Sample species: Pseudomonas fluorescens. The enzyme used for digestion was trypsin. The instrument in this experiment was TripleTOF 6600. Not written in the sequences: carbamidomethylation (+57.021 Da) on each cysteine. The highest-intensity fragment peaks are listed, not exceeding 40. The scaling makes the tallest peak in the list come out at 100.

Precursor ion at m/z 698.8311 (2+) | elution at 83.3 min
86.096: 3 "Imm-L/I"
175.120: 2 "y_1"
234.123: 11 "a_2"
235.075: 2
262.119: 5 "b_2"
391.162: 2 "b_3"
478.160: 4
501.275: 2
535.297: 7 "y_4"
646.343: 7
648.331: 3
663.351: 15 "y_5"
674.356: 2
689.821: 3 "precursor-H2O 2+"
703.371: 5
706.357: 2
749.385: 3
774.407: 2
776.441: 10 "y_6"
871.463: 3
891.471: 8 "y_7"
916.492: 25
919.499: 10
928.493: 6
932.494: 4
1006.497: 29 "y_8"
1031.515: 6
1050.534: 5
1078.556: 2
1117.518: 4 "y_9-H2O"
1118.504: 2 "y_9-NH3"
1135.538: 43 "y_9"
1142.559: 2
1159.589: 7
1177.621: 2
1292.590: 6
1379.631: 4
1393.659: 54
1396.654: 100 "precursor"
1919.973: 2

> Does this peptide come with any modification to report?
No, nothing to report.

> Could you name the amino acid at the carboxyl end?
Arginine, i.e. R.

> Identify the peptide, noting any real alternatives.
NFEDDLQNFVR - firm

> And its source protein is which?
Methylenetetrahydrofolate reductase (SAMN04488487_1648, A0ABY1T8T4), residues 148 to 158 (not unique: other genes encoding it, 2).